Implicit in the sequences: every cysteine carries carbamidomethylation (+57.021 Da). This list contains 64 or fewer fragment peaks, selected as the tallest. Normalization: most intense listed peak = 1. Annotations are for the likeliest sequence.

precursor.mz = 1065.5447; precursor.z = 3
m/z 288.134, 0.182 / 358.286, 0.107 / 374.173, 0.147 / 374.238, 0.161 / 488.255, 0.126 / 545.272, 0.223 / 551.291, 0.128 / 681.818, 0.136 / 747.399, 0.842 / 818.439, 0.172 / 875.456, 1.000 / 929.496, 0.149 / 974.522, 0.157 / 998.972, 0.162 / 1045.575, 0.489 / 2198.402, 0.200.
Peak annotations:
| m/z | ion |
|---|---|
| 374.238 | y4 |
| 818.439 | y8 |
| 875.456 | y9 +G |
| 974.522 | y10 +V |
| 1045.575 | y11 +A |
| 747.399 | b8 |
| 288.134 | b3-H2O |
| 545.272 | b6-H2O |
| 929.496 | b10-H2O |
Candidates, best first:
  SAFGISIASIGDINQDGFQDIAVGAPFEGLGK (toss-up)
Observed mass: 3193.612 Da

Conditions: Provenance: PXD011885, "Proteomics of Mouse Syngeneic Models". The origin of the sample is Mus musculus. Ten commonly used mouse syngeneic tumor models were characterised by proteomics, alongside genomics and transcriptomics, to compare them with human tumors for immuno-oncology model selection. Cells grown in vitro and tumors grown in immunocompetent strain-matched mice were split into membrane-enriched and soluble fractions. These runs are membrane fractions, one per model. The proteins had been digested by trypsin. Fragment spectra were generated by HCD and measured on Q Exactive.